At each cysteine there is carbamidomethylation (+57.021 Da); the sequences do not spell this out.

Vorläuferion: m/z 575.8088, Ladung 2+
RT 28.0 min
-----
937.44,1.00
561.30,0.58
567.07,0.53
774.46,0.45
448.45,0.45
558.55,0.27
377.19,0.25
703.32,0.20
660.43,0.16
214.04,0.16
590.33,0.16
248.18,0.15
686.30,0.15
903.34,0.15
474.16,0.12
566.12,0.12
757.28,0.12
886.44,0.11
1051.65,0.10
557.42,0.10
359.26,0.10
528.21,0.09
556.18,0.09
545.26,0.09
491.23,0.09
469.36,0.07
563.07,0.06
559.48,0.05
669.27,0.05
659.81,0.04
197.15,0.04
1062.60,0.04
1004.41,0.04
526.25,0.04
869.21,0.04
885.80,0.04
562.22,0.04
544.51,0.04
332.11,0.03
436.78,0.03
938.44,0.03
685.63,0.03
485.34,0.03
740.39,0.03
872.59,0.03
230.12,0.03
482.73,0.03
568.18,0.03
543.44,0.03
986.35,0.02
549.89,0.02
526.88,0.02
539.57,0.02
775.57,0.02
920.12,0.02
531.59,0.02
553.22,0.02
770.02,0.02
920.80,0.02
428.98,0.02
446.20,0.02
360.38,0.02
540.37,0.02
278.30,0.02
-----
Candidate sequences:
- VNYNVIAETK | 0.99
PTMs: none; Molecular formula: C51H83N13O17; Monoisotopic mass: 1149.6030 Da; Explained intensity: 75%; Cleavages seen: 8 of 9
Peak annotations:
| m/z | ion |
|---|---|
| 197.15 | b2-NH3 |
| 214.04 | b2 |
| 230.12 | y2-H2O |
| 248.18 | y2 |
| 359.26 | b3-H2O or y3-H2O |
| 377.19 | b3 or y3 |
| 448.45 | y4 |
| 469.36 | y8++ |
| 474.16 | b4-NH3 |
| 491.23 | b4 |
| 526.25 | y9++ |
| 543.44 | y5-H2O |
| 561.30 | y5 |
| 562.22 | y5 M+1 |
| 567.07 | parent-H2O++ |
| 590.33 | b5 |
| 660.43 | y6 |
| 686.30 | b6-NH3 |
| 703.32 | b6 |
| 774.46 | y7 |
| 775.57 | y7 M+1 |
| 886.44 | b8-NH3 |
| 903.34 | b8 |
| 937.44 | y8 |
| 938.44 | y8 M+1 |
| 1004.41 | b9 |
| 1051.65 | y9 |

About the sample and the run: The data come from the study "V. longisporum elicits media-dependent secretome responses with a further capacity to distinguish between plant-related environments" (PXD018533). The sample was sourced from Verticillium longisporum. The sample: strain: Vl43; material: culture supernatant (exoproteome); medium: simulated xylem medium; time: 4 days in test medium after 4 days pre-culture. The protein sample was treated with trypsin for digestion. Fragmentation was carried out by CID, with LTQ Orbitrap Velos as the instrument. Fragment masses are of low resolution, good to about 0.5 m/z.